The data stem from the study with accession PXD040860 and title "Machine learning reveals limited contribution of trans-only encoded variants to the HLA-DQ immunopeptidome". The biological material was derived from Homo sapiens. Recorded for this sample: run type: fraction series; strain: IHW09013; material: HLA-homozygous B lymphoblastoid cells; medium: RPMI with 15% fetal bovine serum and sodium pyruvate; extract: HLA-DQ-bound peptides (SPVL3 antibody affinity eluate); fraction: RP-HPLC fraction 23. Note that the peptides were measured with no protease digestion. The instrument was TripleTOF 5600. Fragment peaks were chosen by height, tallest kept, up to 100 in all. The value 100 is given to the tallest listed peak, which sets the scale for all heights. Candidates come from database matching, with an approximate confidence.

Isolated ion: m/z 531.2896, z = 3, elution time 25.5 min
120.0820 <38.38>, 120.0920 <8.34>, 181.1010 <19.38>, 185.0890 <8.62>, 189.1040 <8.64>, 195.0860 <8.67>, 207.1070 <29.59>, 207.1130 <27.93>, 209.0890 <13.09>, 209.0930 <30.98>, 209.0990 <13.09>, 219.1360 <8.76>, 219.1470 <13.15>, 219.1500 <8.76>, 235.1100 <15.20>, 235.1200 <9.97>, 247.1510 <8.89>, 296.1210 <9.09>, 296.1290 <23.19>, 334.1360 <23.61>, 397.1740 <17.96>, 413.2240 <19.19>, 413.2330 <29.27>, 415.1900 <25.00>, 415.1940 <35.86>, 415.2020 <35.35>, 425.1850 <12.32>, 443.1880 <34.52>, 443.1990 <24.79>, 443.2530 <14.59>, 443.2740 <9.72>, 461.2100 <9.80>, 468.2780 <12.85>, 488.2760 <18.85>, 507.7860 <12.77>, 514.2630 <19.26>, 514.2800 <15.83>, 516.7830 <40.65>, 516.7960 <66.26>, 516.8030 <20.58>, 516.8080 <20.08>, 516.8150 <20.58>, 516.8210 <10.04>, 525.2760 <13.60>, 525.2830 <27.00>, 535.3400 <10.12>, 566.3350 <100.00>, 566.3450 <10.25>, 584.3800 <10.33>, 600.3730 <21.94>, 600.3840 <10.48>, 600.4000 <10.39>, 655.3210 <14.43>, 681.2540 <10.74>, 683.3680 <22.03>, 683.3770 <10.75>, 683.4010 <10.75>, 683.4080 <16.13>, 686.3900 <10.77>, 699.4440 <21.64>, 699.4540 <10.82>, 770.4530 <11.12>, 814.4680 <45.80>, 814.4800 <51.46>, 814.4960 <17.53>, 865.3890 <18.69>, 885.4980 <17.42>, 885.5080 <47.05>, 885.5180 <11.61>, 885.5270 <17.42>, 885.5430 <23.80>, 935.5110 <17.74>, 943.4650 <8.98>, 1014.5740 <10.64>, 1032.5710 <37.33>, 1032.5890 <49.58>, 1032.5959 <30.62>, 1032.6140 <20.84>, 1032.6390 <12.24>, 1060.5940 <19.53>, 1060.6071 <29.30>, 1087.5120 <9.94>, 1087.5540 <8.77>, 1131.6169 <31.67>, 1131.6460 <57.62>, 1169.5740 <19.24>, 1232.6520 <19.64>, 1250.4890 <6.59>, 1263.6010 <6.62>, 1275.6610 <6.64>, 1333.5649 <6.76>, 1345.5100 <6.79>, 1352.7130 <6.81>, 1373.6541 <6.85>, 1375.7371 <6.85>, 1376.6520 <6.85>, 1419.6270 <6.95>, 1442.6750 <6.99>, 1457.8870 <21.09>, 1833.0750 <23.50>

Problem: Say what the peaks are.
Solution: y5 600.3840 | y6 +V 699.4540 | y7 +D 814.4800 | y8 +A 885.5180 | y9 +F 1032.5890 | y9 2+ 516.7960 | y10 +V 1131.6460 | y10 2+ 566.3350 | y12 2+ +SF 683.3770 | y13 3+ +P 488.2760 | b4 461.2100 | y2-H2O 185.0890 | y9-H2O 1014.5740 | y9-H2O 2+ 507.7860 | b2-H2O 209.0930 | b3-H2O 296.1210 | b4-H2O 443.1880 | b10-H2O 1087.5540 | precursor-H2O 3+ 525.2830 | F immonium 120.0820

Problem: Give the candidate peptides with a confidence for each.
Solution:
- EPSFVFADVIRKSP [99%]